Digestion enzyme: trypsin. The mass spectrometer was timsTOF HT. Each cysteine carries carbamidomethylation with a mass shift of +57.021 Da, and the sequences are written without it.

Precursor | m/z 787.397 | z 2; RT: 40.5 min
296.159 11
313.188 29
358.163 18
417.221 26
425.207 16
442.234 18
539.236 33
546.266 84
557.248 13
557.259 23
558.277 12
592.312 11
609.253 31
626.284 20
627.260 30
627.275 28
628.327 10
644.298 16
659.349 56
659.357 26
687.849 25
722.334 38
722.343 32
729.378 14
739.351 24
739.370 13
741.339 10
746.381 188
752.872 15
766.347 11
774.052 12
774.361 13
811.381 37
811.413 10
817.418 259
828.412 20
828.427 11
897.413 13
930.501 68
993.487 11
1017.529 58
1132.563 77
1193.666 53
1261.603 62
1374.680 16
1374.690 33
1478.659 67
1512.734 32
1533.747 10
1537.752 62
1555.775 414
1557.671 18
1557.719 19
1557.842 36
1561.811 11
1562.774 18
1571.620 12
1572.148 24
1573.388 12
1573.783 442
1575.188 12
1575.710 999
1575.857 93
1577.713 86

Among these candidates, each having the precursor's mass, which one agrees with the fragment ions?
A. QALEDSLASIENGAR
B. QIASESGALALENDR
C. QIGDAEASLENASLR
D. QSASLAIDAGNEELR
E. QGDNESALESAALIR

A - QALEDSLASIENGAR. The matched b and y ions number 15 for A, 2 for B, 0 for C, 0 for D and 0 for E.

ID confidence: 99%
Identified fragments: b3-NH3 = 296.16; b3 = 313.19; internal LED = 358.16; y4 = 417.22; b4-NH3 = 425.21; b4 = 442.23; y5 = 546.27; b5 = 557.26; y11-NH3++ = 558.28; b6-H2O = 626.28; b6-NH3 = 627.26; y6 = 659.35; y13++ = 687.85; b7-H2O = 739.37; y7 = 746.38; b8-NH3 = 811.38; y8 = 817.42; b8 = 828.41; y9 = 930.50; y10 = 1017.53; y11 = 1132.56; y12 = 1261.60; y13 = 1374.69; p = 1573.78